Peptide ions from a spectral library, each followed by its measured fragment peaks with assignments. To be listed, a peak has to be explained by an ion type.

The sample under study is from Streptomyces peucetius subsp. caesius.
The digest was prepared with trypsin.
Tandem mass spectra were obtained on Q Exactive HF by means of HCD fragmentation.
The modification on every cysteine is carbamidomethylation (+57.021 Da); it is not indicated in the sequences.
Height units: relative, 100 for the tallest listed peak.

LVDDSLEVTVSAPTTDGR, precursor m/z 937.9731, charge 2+
175.119/11 = y1
185.165/20 = a2
201.124/8 = internal SL
213.160/13 = b2
232.141/47 = y2
240.135/16 = internal VSA-18
258.145/9 = internal VSA
300.083/10 = internal DDS-18
318.095/13 = internal DDS
328.185/7 = b3
431.179/10 = internal DDSL
443.216/8 = b4
512.234/6 = b5-18
530.247/10 = b5
643.331/6 = b6
646.317/58 = y6
717.353/35 = y7
772.374/12 = b7
804.385/74 = y8
903.451/38 = y9
1004.501/100 = y10
1103.571/52 = y11
1232.613/47 = y12
1345.700/14 = y13
1662.788/9 = y16
Match confidence: 99%